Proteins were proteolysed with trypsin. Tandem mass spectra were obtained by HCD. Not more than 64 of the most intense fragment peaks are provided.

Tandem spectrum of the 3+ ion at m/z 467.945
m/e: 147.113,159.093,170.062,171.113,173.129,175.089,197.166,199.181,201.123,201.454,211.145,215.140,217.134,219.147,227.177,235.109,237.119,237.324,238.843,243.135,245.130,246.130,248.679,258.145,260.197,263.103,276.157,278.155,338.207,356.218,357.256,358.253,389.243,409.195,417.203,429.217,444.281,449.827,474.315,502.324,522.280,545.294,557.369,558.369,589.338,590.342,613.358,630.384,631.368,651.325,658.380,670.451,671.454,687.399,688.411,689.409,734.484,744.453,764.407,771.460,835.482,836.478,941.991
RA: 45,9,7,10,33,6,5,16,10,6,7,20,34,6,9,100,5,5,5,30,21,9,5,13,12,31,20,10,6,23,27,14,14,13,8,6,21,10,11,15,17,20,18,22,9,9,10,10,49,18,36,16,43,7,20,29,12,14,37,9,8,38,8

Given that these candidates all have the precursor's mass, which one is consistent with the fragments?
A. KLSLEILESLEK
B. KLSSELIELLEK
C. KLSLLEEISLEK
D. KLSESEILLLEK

It's B: KLSSELIELLEK. Per candidate, the matched b and y ions number 3 for A, 9 for B, 3 for C and 5 for D.

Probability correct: 0.99
Fragment assignments: 631.37 y5, 147.11 y1, 658.38 b6, 356.22 int. ELI, 545.29 b5, 276.16 y2, 502.32 y4, 389.24 y3, 744.45 y6, 258.15 y2-H2O, 613.36 y5-H2O, 630.38 a6, 771.46 b7, 417.20 int. LSSE, 338.21 int. ELI-H2O